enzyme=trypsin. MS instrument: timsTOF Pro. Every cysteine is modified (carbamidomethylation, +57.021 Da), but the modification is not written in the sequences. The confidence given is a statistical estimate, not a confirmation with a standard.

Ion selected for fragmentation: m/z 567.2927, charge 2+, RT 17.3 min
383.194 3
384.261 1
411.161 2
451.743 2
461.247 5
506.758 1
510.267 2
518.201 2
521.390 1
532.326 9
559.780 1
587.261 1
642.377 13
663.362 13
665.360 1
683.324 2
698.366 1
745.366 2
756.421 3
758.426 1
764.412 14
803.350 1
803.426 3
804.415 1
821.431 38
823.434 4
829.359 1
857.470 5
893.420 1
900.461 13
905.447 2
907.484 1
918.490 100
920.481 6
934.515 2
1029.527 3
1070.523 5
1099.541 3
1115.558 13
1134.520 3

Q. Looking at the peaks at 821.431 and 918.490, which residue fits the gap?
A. The gap comes to 97.059. The residue that fits is proline (P), residue mass 97.053.

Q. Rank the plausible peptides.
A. NTPGTMMILR (confidence 0.99)

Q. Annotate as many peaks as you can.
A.
- y4, 532.326
- y5, 663.362
- y6, 764.412
- y7, 821.431
- y8, 918.490
- y9(2+), 510.267
- y3-17, 384.261
- y7-18, 803.426
- y7-17, 804.415
- y8-18, 900.461
- b8-17, 829.359

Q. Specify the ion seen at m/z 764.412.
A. The ion y6 gives the peak at m/z 764.412; it corresponds to the last 6 residues (TMMILR), charge 1+.

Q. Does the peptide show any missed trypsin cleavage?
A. None.

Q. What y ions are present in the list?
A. y4, y5, y6, y7, y8 and y9.

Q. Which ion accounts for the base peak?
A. The identity of the m/z 918.490 peak is y8: the last 8 residues (PGTMMILR), charge 1+.